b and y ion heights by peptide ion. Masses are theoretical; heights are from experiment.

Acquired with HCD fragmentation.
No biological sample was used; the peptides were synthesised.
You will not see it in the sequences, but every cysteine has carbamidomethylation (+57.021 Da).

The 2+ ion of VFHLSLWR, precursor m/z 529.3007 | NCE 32
406.232 / 1000 "y6++"; 674.398 / 730 "y5"; 561.314 / 550 "y4"; 811.457 / 390 "y6"; 384.203 / 330 "b3"; 479.767 / 210 "y7++"; 175.119 / 70 "y1"; 474.282 / 60 "y3"; 958.526 / 40 "y7"; 247.144 / 30 "b2";
361.198 / 30 "y2"; 497.287 / 30 "b4"; 584.319 / 10 "b5"

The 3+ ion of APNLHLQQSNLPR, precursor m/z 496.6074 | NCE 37
586.331 / 1000 "y5"; 955.532 / 793 "y8"; 842.448 / 778 "y7"; 272.172 / 730 "y2"; 714.389 / 714 "y6"; 175.119 / 540 "y1"; 546.799 / 413 "y9++"; 499.299 / 381 "y4"; 385.256 / 286 "y3"; 169.097 / 270 "b2";
1092.591 / 238 "y9"; 660.363 / 143 "y11++"; 708.889 / 111 "y12++"; 774.426 / 111 "b7"; 533.283 / 79 "b5"

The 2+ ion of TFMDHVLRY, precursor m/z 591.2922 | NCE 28
933.461 / 1000 "y7"; 467.234 / 720 "y7++"; 802.421 / 650 "y6"; 249.123 / 590 "b2"; 687.394 / 460 "y5"; 182.081 / 430 "y1"; 540.768 / 380 "y8++"; 550.335 / 320 "y4"; 500.755 / 310 "b8++"; 451.266 / 260 "y3";
401.714 / 170 "y6++"; 344.200 / 160 "y5++"; 338.182 / 150 "y2"; 632.250 / 140 "b5"; 731.318 / 100 "b6"; 495.191 / 60 "b4"; 844.402 / 60 "b7"; 380.164 / 30 "b3"; 1080.530 / 30 "y8"

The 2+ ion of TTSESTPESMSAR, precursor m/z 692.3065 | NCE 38
777.356 / 1000 "y7"; 965.436 / 380 "y9"; 1181.510 / 300 "y11"; 551.261 / 240 "y5"; 878.404 / 190 "y8"; 203.103 / 160 "b2"; 1094.478 / 90 "y10"; 389.182 / 80 "y7++"; 680.303 / 70 "y6"; 175.119 / 50 "y1";
333.188 / 50 "y3"; 464.229 / 40 "y4"; 246.156 / 30 "y2"; 290.135 / 10 "b3"; 419.177 / 10 "b4"

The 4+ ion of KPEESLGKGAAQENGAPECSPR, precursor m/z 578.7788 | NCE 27
745.330 / 1000 "y6"; 373.169 / 790 "y6++"; 748.871 / 550 "b15++"; 499.583 / 390 "b15+++"; 784.389 / 210 "b16++"; 598.817 / 120 "b12++"; 663.338 / 120 "b13++"; 519.234 / 100 "y4"; 534.788 / 80 "b11++"; 648.277 / 70 "y5";
741.378 / 60 "b7"; 684.356 / 50 "b6"; 408.687 / 40 "y7++"; 359.204 / 30 "y3"; 480.576 / 30 "b14+++"; 499.269 / 30 "b10++"; 571.272 / 30 "b5"; 720.360 / 30 "b14++"; 873.388 / 30 "y8"; 226.155 / 20 "b2";
272.172 / 10 "y2"; 399.547 / 10 "b12+++"; 442.561 / 10 "b13+++"; 484.240 / 10 "b4"; 816.367 / 10 "y7"; 997.531 / 10 "b10"

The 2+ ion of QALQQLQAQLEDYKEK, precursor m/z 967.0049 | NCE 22
567.314 / 1000 "y4"; 867.457 / 1000 "y14++"; 1123.563 / 1000 "y9"; 1251.622 / 1000 "y10"

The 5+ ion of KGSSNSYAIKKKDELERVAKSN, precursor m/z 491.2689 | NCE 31
577.004 / 1000 "y15+++"; 631.358 / 360 "y16+++"; 561.263 / 350 "b6"; 553.325 / 320 "y14+++"; 133.061 / 230 "y1"; 515.630 / 230 "y13+++"; 660.369 / 180 "y17+++"; 474.231 / 160 "b5"; 644.846 / 150 "y11++"; 708.894 / 150 "y12++";
580.799 / 120 "y10++"; 360.188 / 100 "b4"; 523.285 / 90 "y9++"; 772.941 / 90 "y13++"; 220.093 / 80 "y2"; 137.081 / 70 "b3++"; 698.383 / 50 "y18+++"; 724.326 / 50 "b7"; 727.394 / 50 "y19+++"; 458.764 / 40 "y8++";
186.124 / 30 "b2"; 273.156 / 30 "b3"; 402.222 / 30 "y7++"; 472.932 / 30 "y12+++"; 702.383 / 30 "b19+++"; 237.619 / 20 "b5++"; 281.135 / 20 "b6++"; 348.188 / 20 "y3"; 430.233 / 20 "y11+++"; 469.925 / 20 "b13+++";
518.293 / 20 "y5"; 829.483 / 20 "y14++"; 337.701 / 10 "y6++"

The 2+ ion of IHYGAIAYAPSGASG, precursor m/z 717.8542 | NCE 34
475.215 / 1000 "y6"; 163.071 / 680 "y2"; 726.393 / 650 "b7"; 542.272 / 630 "b5"; 960.494 / 620 "b9"; 251.150 / 530 "b2"; 889.457 / 410 "b8"; 655.356 / 380 "b6"; 414.214 / 300 "b3"; 546.252 / 210 "y7";
471.235 / 160 "b4"; 378.162 / 80 "y5"; 445.232 / 80 "b8++"; 291.130 / 60 "y4"; 480.751 / 60 "b9++"; 363.700 / 50 "b7++"; 1201.600 / 40 "b12"; 1272.637 / 20 "b13"; 234.108 / 10 "y3"; 1144.579 / 10 "b11"

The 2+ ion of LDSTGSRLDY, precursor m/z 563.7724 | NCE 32
898.427 / 1000 "y8"; 710.347 / 720 "y6"; 1013.453 / 530 "y9"; 229.118 / 510 "b2"; 811.394 / 320 "y7"; 717.353 / 200 "b7"; 182.081 / 180 "y1"; 653.325 / 120 "y5"; 945.464 / 80 "b9"; 297.108 / 50 "y2";
316.150 / 50 "b3"; 566.293 / 40 "y4"; 406.201 / 20 "y7++"

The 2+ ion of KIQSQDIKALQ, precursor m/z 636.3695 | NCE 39
147.076 / 1000 "y1"; 700.362 / 314 "b6"; 260.160 / 275 "y2"; 459.293 / 216 "y4"; 813.446 / 216 "b7"; 242.186 / 157 "b2"; 506.793 / 157 "b9++"; 370.245 / 118 "b3"; 572.377 / 59 "y5"; 1012.579 / 59 "b9";
457.277 / 39 "b4"; 585.336 / 39 "b5"; 902.494 / 39 "y8"; 941.541 / 39 "b8"; 563.335 / 20 "b10++"; 687.404 / 20 "y6"